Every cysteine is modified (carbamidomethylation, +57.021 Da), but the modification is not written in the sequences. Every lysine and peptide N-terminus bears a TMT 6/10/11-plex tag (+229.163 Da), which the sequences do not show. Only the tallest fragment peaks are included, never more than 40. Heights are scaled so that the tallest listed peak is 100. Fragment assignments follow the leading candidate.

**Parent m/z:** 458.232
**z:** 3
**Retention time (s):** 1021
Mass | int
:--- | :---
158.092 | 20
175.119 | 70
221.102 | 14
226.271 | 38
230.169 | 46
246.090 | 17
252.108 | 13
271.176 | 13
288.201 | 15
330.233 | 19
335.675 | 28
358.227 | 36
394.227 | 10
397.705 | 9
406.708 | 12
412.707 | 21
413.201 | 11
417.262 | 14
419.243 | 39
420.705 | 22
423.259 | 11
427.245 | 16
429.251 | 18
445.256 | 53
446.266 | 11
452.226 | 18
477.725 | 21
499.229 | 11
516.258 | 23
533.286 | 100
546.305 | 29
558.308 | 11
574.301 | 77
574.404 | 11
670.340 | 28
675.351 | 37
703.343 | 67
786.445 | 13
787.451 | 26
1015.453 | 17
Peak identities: 175.119 [y1], 288.201 [y2], 419.243 [y3], 533.286 [y4], 670.340 [y5], 335.675 [y5^2], 1015.453 [y8], 358.227 [b1], 445.256 [b2], 574.301 [b3], 703.343 [b4], 420.705 [b5^2], 477.725 [b6^2], 158.092 [y1-NH3], 271.176 [y2-NH3], 516.258 [y4-NH3], 499.229 [y8-H2O^2], 427.245 [b2-H2O], 330.233 [a1], 417.262 [a2], 546.305 [a3], 675.351 [a4], 452.226 [precursor-H2O^3], 246.090 [internal NM], 252.108 [internal HN], 230.169 [whole tag]
Candidate sequences:
* QSEEHNMLR: secure
Modifications: only the fixed ones | Elemental formula: C53[13C]4H94N17[15N]O19S | Calculated mass: 1371.6768 Da | Explained intensity: 80% | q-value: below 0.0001 | Source protein: Importin-11 (IPO11, Q9UI26) | Species: Homo sapiens | Precursor neutral mass: 1371.674 Da | Residues whose order the peaks leave open: none

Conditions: In terms of species, the sample is from Homo sapiens. Recorded for this sample: strain: SaOS-2; material: osteosarcoma cells; tmt mix: MST4 overexpression and empty vector control, three replicates each. For digestion, trypsin was used. Spectra from Orbitrap Fusion, fragmentation method HCD.